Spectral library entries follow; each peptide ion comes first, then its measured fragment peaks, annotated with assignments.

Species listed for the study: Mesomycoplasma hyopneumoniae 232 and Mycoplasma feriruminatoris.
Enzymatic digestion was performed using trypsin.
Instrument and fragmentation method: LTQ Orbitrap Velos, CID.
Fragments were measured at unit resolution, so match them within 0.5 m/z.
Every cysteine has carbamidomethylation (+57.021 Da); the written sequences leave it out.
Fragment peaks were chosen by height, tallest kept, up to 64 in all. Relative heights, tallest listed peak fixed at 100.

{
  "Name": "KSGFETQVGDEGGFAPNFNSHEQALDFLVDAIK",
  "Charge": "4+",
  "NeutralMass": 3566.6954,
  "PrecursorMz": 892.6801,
  "ions": [[650.45,2,"b6"],[687.02,20,"y18³⁺"],[687.92,2],[706.70,2],[710.70,11,"y19³⁺"],[711.63,5],[720.64,7],[729.46,3],[731.56,2],[733.60,3],[738.40,4],[746.82,4],[747.58,6],[749.61,2],[756.11,11,"b15²⁺"],[757.05,4],[778.54,4],[805.68,3],[840.73,2],[845.72,2],[848.83,2],[860.62,2],[861.57,2,"b17²⁺"],[920.54,4,"y8"],[921.75,3],[922.56,3],[934.75,2],[940.74,3],[972.83,2],[973.98,4],[981.38,2],[985.18,2],[1008.33,4],[1011.07,3],[1020.91,3],[1021.93,4],[1029.83,100,"y18²⁺"],[1030.67,46],[1031.65,3],[1033.72,2,"y9"],[1041.71,3],[1049.59,2,"b10"],[1050.53,3],[1056.36,3],[1061.70,2],[1065.36,32,"y19²⁺"],[1066.29,16],[1067.23,2],[1079.83,2],[1081.04,2],[1093.00,3],[1093.92,5],[1108.02,2],[1138.98,9,"y20²⁺"],[1139.73,4],[1140.96,2],[1141.82,9],[1142.65,3],[1167.39,6],[1168.38,3],[1196.28,16],[1197.41,2],[1346.69,3],[1510.81,3]]
}
Match confidence: almost certain, 99%

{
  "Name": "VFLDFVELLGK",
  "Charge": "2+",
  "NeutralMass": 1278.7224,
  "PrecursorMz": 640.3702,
  "ions": [[219.11,16,"a2"],[247.09,27,"b2"],[261.18,5],[292.06,6],[363.76,7],[430.35,12,"y4"],[432.58,7],[433.25,6],[475.28,9,"b4"],[476.36,8],[483.33,5],[500.27,13],[508.67,12],[509.54,9],[525.43,12],[527.16,8],[535.86,9],[537.30,12],[542.21,10],[559.41,17,"y5"],[560.53,12],[565.47,6],[572.74,8],[581.66,7],[582.55,11],[585.35,18],[586.75,6],[588.03,7],[588.84,11],[591.68,8],[595.53,8],[596.27,12],[601.60,8],[603.01,11],[603.68,6],[605.37,6,"b5-NH3"],[612.51,17],[658.50,18,"y6"],[696.30,5],[735.44,14],[738.60,11],[761.95,6],[792.40,8],[803.04,21],[805.59,25,"y7"],[806.51,12,"y7 M+1"],[816.56,6],[819.12,14],[822.32,8],[832.24,5],[844.64,5],[858.09,6],[881.88,13],[920.57,50,"y8"],[921.50,17,"y8 M+1"],[963.45,6,"b8"],[1007.54,9],[1015.34,7],[1033.63,100,"y9"],[1034.66,31,"y9 M+1"],[1076.67,18,"b9"],[1078.31,5],[1087.50,7],[1181.72,5]]
}
Match confidence: almost certain, 99%

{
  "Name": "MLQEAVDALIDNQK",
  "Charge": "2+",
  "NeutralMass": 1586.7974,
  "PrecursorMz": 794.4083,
  "ions": [[258.09,3,"y2-NH3"],[328.96,3],[373.15,5,"b3"],[389.15,15,"y3"],[411.18,6],[443.20,4],[487.20,6,"y4-NH3"],[502.19,6,"b4"],[504.21,36,"y4"],[526.35,5],[542.25,6],[544.32,4],[555.34,3,"b5-H2O"],[573.23,16,"b5"],[597.26,5],[599.23,3],[600.33,4,"y5-NH3"],[617.31,46,"y5"],[618.38,4,"y5 M+1"],[654.48,11,"b6-H2O"],[655.36,3],[663.41,35,"y12-H2O²⁺"],[672.30,34,"b6"],[697.36,3],[713.42,3,"y6-NH3"],[728.65,5],[730.35,35,"y6"],[731.42,4,"y6 M+1"],[733.85,3],[741.35,5],[750.38,3],[759.45,3],[801.46,16,"y7"],[802.53,4,"y7 M+1"],[838.78,4],[840.47,6,"b8-H2O"],[844.72,5],[858.43,13,"b8"],[872.46,12],[873.51,5],[898.56,3],[899.58,5],[916.45,100,"y8"],[917.58,14,"y8 M+1"],[953.52,5,"b9-H2O"],[954.56,5],[971.52,29,"b9"],[972.59,5,"b9 M+1"],[985.42,5],[990.54,5],[991.60,4],[1015.52,57,"y9"],[1016.57,7,"y9 M+1"],[1056.69,4],[1057.70,4],[1084.56,27,"b10"],[1085.61,6,"b10 M+1"],[1086.61,27,"y10"],[1087.56,5,"y10 M+1"],[1199.62,7,"b11"],[1215.68,23,"y11"],[1216.54,4,"y11 M+1"],[1326.66,3,"y12-NH3"],[1343.75,5,"y12"]]
}
Match confidence: almost certain, 99%